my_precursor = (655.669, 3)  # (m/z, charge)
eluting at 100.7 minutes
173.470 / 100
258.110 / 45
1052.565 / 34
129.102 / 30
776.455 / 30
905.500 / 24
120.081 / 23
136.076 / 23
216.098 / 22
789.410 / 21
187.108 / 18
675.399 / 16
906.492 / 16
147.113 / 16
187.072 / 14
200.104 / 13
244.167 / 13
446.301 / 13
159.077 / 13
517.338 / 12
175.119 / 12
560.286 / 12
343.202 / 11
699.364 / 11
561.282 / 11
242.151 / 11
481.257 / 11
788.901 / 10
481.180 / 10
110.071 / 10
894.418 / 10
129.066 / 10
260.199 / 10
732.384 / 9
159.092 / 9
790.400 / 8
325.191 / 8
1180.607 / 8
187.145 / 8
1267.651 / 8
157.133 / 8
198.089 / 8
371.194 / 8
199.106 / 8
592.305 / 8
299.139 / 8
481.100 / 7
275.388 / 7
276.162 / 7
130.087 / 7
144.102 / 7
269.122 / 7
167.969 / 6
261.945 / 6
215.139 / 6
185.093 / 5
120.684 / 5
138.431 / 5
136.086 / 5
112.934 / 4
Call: ADALQAGASQFETSAAK(+58.01)LK, more likely than not
Annotation:
173.470 / 100 [unassigned]
258.110 / 45 [b3]
1052.565 / 34 [y9]
129.102 / 30 [y1-H2O]
776.455 / 30 [y7]
905.500 / 24 [y8]
120.081 / 23 [immonium F]
136.076 / 23 [unassigned]
216.098 / 22 [GAS internal]
789.410 / 21 [unassigned]
187.108 / 18 [unassigned]
675.399 / 16 [y6]
906.492 / 16 [unassigned]
147.113 / 16 [y1]
187.072 / 14 [b2]
200.104 / 13 [AGA internal]
244.167 / 13 [unassigned]
446.301 / 13 [y3]
159.077 / 13 [a2]
517.338 / 12 [y4]
175.119 / 12 [unassigned]
560.286 / 12 [unassigned]
343.202 / 11 [unassigned]
699.364 / 11 [unassigned]
561.282 / 11 [unassigned]
242.151 / 11 [unassigned]
481.257 / 11 [unassigned]
788.901 / 10 [y15-H2O^2]
481.180 / 10 [unassigned]
110.071 / 10 [unassigned]
894.418 / 10 [unassigned]
129.066 / 10 [unassigned]
260.199 / 10 [y2]
732.384 / 9 [unassigned]
159.092 / 9 [unassigned]
790.400 / 8 [unassigned]
325.191 / 8 [unassigned]
1180.607 / 8 [y10]
187.145 / 8 [unassigned]
1267.651 / 8 [y11]
157.133 / 8 [unassigned]
198.089 / 8 [GAS-H2O internal]
371.194 / 8 [b4]
199.106 / 8 [unassigned]
592.305 / 8 [unassigned]
299.139 / 8 [unassigned]
481.100 / 7 [unassigned]
275.388 / 7 [unassigned]
276.162 / 7 [unassigned]
130.087 / 7 [y1-NH3]
144.102 / 7 [unassigned]
269.122 / 7 [unassigned]
167.969 / 6 [unassigned]
261.945 / 6 [unassigned]
215.139 / 6 [y3-NH3^2]
185.093 / 5 [unassigned]
120.684 / 5 [unassigned]
138.431 / 5 [unassigned]
136.086 / 5 [unassigned]
112.934 / 4 [unassigned]

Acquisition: The analysed material came from Homo sapiens. Proteolysis was carried out with trypsin. The mass spectrometer used for acquisition was Orbitrap Fusion.